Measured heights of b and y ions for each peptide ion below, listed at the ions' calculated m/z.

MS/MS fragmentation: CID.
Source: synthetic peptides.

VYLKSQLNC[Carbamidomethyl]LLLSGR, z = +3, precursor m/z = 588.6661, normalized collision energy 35
pk 175.119 1 <y1>,
pk 232.140 10 <y2>,
pk 263.139 19 <b2>,
pk 273.174 2 <y5 2+>,
pk 296.179 1 <b5 2+>,
pk 319.172 42 <y3>,
pk 360.208 1 <b6 2+>,
pk 376.223 9 <b3>,
pk 409.731 10 <y7 2+>,
pk 416.750 9 <b7 2+>,
pk 432.257 99 <y4>,
pk 466.753 14 <y8 2+>,
pk 473.771 22 <b8 2+>,
pk 504.318 10 <b4>,
pk 523.295 6 <y9 2+>,
pk 545.341 100 <y5>,
pk 553.787 45 <b9 2+>,
pk 610.329 56 <b10 2+>,
pk 658.425 61 <y6>,
pk 666.871 61 <b11 2+>,
pk 694.888 23 <y12 2+>,
pk 719.409 8 <b6>,
pk 723.413 21 <b12 2+>,
pk 751.430 98 <y13 2+>,
pk 766.929 6 <b13 2+>,
pk 795.440 1 <b14 2+>,
pk 818.455 22 <y7>,
pk 832.493 22 <b7>,
pk 932.498 6 <y8>,
pk 946.536 7 <b8>,
pk 1045.582 1 <y9>,
pk 1106.566 3 <b9>,
pk 1219.650 2 <b10>,
pk 1332.734 1 <b11>

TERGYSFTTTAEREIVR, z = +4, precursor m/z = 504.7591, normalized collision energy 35
pk 175.119 9 <y1>,
pk 222.614 2 <b4 2+>,
pk 231.098 3 <b2>,
pk 274.187 3 <y2>,
pk 304.145 5 <b5 2+>,
pk 325.186 7 <y8 3+>,
pk 336.711 8 <y5 2+>,
pk 347.661 6 <b6 2+>,
pk 358.868 10 <y9 3+>,
pk 392.551 18 <y10 3+>,
pk 401.233 8 <y6 2+>,
pk 421.196 13 <b7 2+>,
pk 436.751 31 <y7 2+>,
pk 444.220 3 <b4>,
pk 470.584 7 <y12 3+>,
pk 471.719 70 <b8 2+>,
pk 487.275 71 <y8 2+>,
pk 500.907 1 <b13 3+>,
pk 516.314 4 <y4>,
pk 522.243 10 <b9 2+>,
pk 524.939 5 <y13 3+>,
pk 537.799 100 <y9 2+>,
pk 543.922 3 <b14 3+>,
pk 543.946 3 <y14 3+>,
pk 572.767 11 <b10 2+>,
pk 581.616 7 <b15 3+>,
pk 588.323 72 <y10 2+>,
pk 595.980 6 <y15 3+>,
pk 607.283 27 <b5>,
pk 608.286 10 <b11 2+>,
pk 638.994 11 <y16 3+>,
pk 661.857 16 <y11 2+>,
pk 672.807 7 <b12 2+>,
pk 694.315 13 <b6>,
pk 786.904 1 <y13 2+>,
pk 801.458 2 <y6>,
pk 815.379 1 <b14 2+>,
pk 815.415 1 <y14 2+>,
pk 841.384 10 <b7>,
pk 893.466 2 <y15 2+>,
pk 942.432 4 <b8>,
pk 973.543 1 <y8>

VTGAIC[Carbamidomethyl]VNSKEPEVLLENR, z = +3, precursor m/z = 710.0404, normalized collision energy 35
pk 201.123 1 <b2>,
pk 258.145 1 <b3>,
pk 266.148 1 <y4 2+>,
pk 289.162 9 <y2>,
pk 322.690 1 <y5 2+>,
pk 329.182 8 <b4>,
pk 372.224 5 <y6 2+>,
pk 418.204 42 <y3>,
pk 436.745 1 <y7 2+>,
pk 442.266 17 <b5>,
pk 485.272 79 <y8 2+>,
pk 515.771 6 <b10 2+>,
pk 531.289 74 <y4>,
pk 549.793 3 <y9 2+>,
pk 580.292 49 <b11 2+>,
pk 602.297 11 <b6>,
pk 628.819 11 <b12 2+>,
pk 644.373 57 <y5>,
pk 657.357 17 <y11 2+>,
pk 693.340 40 <b13 2+>,
pk 701.365 28 <b7>,
pk 714.378 3 <y12 2+>,
pk 742.874 41 <b14 2+>,
pk 743.441 68 <y6>,
pk 763.912 17 <y13 2+>,
pk 799.416 100 <b15 2+>,
pk 815.408 6 <b8>,
pk 843.928 72 <y14 2+>,
pk 855.958 72 <b16 2+>,
pk 872.484 12 <y7>,
pk 900.470 50 <y15 2+>,
pk 902.440 5 <b9>,
pk 920.480 24 <b17 2+>,
pk 964.499 66 <y17 2+>,
pk 969.536 56 <y8>,
pk 977.501 10 <b18 2+>,
pk 1015.023 27 <y18 2+>,
pk 1030.535 6 <b10>,
pk 1098.579 5 <y9>,
pk 1159.578 52 <b11>,
pk 1226.674 1 <y10>,
pk 1313.706 1 <y11>,
pk 1385.673 1 <b13>,
pk 1484.741 2 <b14>

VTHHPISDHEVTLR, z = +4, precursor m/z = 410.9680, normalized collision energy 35
pk 159.085 1 <b4 3+>,
pk 175.119 6 <y1>,
pk 191.436 1 <b5 3+>,
pk 195.129 1 <y3 2+>,
pk 201.123 7 <b2>,
pk 229.131 1 <b6 3+>,
pk 238.124 2 <b4 2+>,
pk 244.663 1 <y4 2+>,
pk 252.145 1 <y6 3+>,
pk 258.142 2 <b7 3+>,
pk 286.651 1 <b5 2+>,
pk 288.203 4 <y2>,
pk 290.487 1 <y7 3+>,
pk 309.184 3 <y5 2+>,
pk 319.498 1 <y8 3+>,
pk 338.182 3 <b3>,
pk 342.170 6 <b9 3+>,
pk 343.193 6 <b6 2+>,
pk 357.193 1 <y9 3+>,
pk 377.714 11 <y6 2+>,
pk 385.184 25 <b10 3+>,
pk 386.709 10 <b7 2+>,
pk 389.544 100 <y10 3+>,
pk 418.207 2 <b11 3+>,
pk 435.227 12 <y7 2+>,
pk 435.230 12 <y11 3+>,
pk 444.222 5 <b8 2+>,
pk 451.890 1 <b12 3+>,
pk 475.241 30 <b4>,
pk 478.743 17 <y8 2+>,
pk 488.319 17 <y4>,
pk 489.584 8 <b13 3+>,
pk 512.752 18 <b9 2+>,
pk 514.599 92 <y13 3+>,
pk 535.285 3 <y9 2+>,
pk 572.294 1 <b5>,
pk 577.273 8 <b10 2+>,
pk 583.812 18 <y10 2+>,
pk 617.362 7 <y5>,
pk 626.807 1 <b11 2+>,
pk 652.341 16 <y11 2+>,
pk 677.331 1 <b12 2+>,
pk 685.378 1 <b6>,
pk 720.871 1 <y12 2+>,
pk 733.873 1 <b13 2+>,
pk 754.421 1 <y6>,
pk 771.395 1 <y13 2+>,
pk 772.410 1 <b7>,
pk 869.448 1 <y7>,
pk 887.437 1 <b8>,
pk 956.480 1 <y8>,
pk 1069.564 1 <y9>

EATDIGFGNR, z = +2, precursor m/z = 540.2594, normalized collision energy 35
pk 175.119 1 <y1>,
pk 201.087 2 <b2>,
pk 289.162 2 <y2>,
pk 302.135 1 <b3>,
pk 332.182 1 <y6 2+>,
pk 346.183 32 <y3>,
pk 389.696 1 <y7 2+>,
pk 417.162 3 <b4>,
pk 440.220 5 <y8 2+>,
pk 475.738 1 <y9 2+>,
pk 493.252 15 <y4>,
pk 530.246 11 <b5>,
pk 550.273 100 <y5>,
pk 587.267 2 <b6>,
pk 663.357 12 <y6>,
pk 734.336 3 <b7>,
pk 778.384 6 <y7>,
pk 791.357 1 <b8>,
pk 879.432 6 <y8>,
pk 905.400 1 <b9>,
pk 950.469 1 <y9>

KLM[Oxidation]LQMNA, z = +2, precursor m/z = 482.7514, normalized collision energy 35
pk 204.098 21 <y2>,
pk 242.186 8 <b2>,
pk 315.686 5 <b5 2+>,
pk 335.138 47 <y3>,
pk 381.206 11 <b6 2+>,
pk 389.222 44 <b3>,
pk 438.228 80 <b7 2+>,
pk 502.306 32 <b4>,
pk 576.281 29 <y5>,
pk 630.364 100 <b5>,
pk 723.316 8 <y6>,
pk 761.405 67 <b6>,
pk 836.400 2 <y7>,
pk 875.448 11 <b7>